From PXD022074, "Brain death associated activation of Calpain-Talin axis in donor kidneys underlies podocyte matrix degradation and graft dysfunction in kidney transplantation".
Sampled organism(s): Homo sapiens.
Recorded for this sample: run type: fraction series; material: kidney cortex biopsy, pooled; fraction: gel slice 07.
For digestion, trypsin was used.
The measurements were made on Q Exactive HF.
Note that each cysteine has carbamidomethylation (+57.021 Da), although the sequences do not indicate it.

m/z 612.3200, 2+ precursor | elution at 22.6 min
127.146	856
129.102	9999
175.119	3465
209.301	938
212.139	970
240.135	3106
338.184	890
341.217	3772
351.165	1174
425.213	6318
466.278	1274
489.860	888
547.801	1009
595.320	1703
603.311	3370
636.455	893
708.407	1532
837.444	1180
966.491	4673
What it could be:
1) EKEEIEKYR - 99%
Mods: none | Calculated mass: 1222.6194 Da | Precursor error: +5.0 ppm | Share of listed intensity explained: 46% | Bonds covered: 8 of 8 | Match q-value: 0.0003 | Precursor neutral mass: 1222.625 Da
Peak labels:
127.146	856 = unknown
129.102	9999 = unknown
175.119	3465 = y1
209.301	938 = unknown
212.139	970 = unknown
240.135	3106 = b2-H2O
338.184	890 = y2
341.217	3772 = unknown
351.165	1174 = unknown
425.213	6318 = unknown
466.278	1274 = y3
489.860	888 = unknown
547.801	1009 = y8++
595.320	1703 = y4
603.311	3370 = precursor-H2O++
636.455	893 = unknown
708.407	1532 = y5
837.444	1180 = y6
966.491	4673 = y7